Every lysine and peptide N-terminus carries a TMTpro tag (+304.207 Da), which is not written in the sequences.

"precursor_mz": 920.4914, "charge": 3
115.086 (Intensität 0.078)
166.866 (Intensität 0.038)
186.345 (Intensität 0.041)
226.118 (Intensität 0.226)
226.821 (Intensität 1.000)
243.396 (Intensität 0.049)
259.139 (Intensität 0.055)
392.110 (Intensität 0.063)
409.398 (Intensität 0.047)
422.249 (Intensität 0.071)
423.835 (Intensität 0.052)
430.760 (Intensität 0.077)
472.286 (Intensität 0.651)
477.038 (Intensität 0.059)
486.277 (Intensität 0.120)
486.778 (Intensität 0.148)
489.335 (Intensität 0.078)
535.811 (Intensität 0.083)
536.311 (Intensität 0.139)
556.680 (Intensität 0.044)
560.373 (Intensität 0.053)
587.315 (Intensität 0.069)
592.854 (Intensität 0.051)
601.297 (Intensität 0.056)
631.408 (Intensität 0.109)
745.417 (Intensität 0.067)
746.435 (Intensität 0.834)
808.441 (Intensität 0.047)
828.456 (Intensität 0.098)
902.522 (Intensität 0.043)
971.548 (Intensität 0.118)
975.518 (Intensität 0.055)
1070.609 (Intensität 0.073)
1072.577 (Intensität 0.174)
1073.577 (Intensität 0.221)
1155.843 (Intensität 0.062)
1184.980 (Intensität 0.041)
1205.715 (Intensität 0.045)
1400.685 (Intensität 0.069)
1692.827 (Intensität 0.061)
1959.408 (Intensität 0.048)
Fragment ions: 746.435 [b5], 472.286 [y4], 226.118 [internal PQ], 1073.577 [y10 isotope], 1072.577 [y10], 971.548 [b7], 631.408 [b4], 828.456 [y8], 489.335 [b2], 1070.609 [b8], 587.315 [y5], 392.110 [internal M[Oxidation]DE], 601.297 [internal PFGALD], 259.139 [y2-17], 975.518 [y9], 560.373 [b3]
Ranking: {"ALAADPQVLLM[Oxidation]DEPFGALDPVTR": "99%"}
Molecular formula: C117[13C]7H200N28[15N]2O38S
Share of listed intensity explained: 53%
Cleavages seen: 11 of 22
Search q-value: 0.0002
Order not shown by the fragments: A1-L2, P6-Q7, L9-E13, G16-L18, P20-R23

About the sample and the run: Proteins were cut into peptides with trypsin. The peptides were measured on Orbitrap Fusion Lumos.